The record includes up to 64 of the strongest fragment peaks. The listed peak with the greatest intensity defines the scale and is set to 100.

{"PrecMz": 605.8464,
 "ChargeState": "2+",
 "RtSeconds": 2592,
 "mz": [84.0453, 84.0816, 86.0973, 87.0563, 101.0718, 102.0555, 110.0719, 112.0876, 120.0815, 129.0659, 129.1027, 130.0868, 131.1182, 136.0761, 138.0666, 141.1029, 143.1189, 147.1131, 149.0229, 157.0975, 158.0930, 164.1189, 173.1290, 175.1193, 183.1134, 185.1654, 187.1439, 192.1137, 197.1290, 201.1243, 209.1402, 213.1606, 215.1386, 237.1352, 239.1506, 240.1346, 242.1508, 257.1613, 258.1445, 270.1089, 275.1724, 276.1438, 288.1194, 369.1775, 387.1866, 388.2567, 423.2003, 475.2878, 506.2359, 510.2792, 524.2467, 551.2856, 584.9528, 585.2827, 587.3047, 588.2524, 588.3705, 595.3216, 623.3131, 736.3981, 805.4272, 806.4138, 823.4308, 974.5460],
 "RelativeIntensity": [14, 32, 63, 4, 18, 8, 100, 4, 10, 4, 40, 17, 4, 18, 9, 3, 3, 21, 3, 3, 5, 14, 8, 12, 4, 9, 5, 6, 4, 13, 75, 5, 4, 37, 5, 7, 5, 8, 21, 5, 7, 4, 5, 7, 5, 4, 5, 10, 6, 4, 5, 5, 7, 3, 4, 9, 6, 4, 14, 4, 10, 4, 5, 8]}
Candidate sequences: {"HVGETVLSLQK": 0.99}
PTMs: none
Molecular formula: C53H91N15O17
Monoisotopic mass: 1209.6717 Da
Cleavages seen: 8 of 10
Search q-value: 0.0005
Source protein: Splicing factor 3B subunit 3 (SF3B3, Q15393)
Protein positions: 1096-1106
Taxon: Homo sapiens
Precursor neutral mass: 1209.678 Da
Termini: one end was not made by the enzyme
Order taken from the database: H1-V2, G3-E4
Peak annotations: 147.1131 is y1 | 275.1724 is y2 | 388.2567 is y3 | 475.2878 is y4 | 588.3705 is y5 | 974.5460 is y9 | 237.1352 is b2 | 423.2003 is b4 | 524.2467 is b5 | 623.3131 is b6 | 736.3981 is b7 | 823.4308 is b8 | 129.1027 is y1-H2O | 130.0868 is y1-NH3 | 257.1613 is y2-H2O | 258.1445 is y2-NH3 | 276.1438 is b3-H2O | 506.2359 is b5-H2O | 805.4272 is b8-H2O | 209.1402 is a2 | 595.3216 is a6 | 157.0975 is VG internal | 173.1290 is TV-CO internal | 183.1134 is TV-H2O internal | 185.1654 is VL-CO internal | 201.1243 is TV internal | 213.1606 is VL internal | 242.1508 is LQ internal | 270.1089 is GET-H2O internal | 288.1194 is GET internal | 387.1866 is VGET internal | 84.0453 is imm E-H2O | 84.0816 is imm K-NH3 | 86.0973 is imm L/I | 101.0718 is imm Q | 102.0555 is imm E | 110.0719 is imm H

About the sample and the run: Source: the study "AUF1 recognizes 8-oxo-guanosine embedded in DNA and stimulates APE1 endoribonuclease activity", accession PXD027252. The origin of the sample is Homo sapiens. For digestion, trypsin was used. Instrument: Q Exactive; fragmentation: HCD.